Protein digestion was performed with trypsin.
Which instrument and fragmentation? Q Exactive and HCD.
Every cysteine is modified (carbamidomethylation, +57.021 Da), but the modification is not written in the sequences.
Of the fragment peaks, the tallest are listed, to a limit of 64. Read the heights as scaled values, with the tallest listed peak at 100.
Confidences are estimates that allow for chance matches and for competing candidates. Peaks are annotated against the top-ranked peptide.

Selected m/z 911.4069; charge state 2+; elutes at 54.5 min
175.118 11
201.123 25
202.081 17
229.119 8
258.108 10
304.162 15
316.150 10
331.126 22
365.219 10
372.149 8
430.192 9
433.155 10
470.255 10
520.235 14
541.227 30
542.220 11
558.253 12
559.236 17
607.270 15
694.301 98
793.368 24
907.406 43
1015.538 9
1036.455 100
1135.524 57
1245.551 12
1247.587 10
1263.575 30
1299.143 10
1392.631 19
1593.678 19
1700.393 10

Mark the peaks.
175.118 y1, 201.123 a2, 202.081 SN internal, 229.119 b2, 258.108 EQ internal, 304.162 y2, 316.150 b3, 331.126 SNE internal, 372.149 NEQ internal, 430.192 b4, 433.155 SSEE internal, 520.235 y4, 541.227 b5-H2O, 542.220 b5-NH3, 559.236 b5, 607.270 y5, 694.301 y6, 793.368 y7, 907.406 y8, 1036.455 y9, 1135.524 y10, 1245.551 y11-H2O, 1263.575 y11, 1392.631 y12, 1593.678 y14

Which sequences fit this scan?
EVSNEQVENVSSSEER
How sure: almost certain, 99%

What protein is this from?
Peptide maturation (pmbA, O67719), residues 31 to 46.

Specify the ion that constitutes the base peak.
It is y9 at m/z 1036.455: the last 9 residues (ENVSSSEER), charge 1+.

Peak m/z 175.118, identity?
Ion y1 is the peak at m/z 175.118: the last residue (R), charge 1+.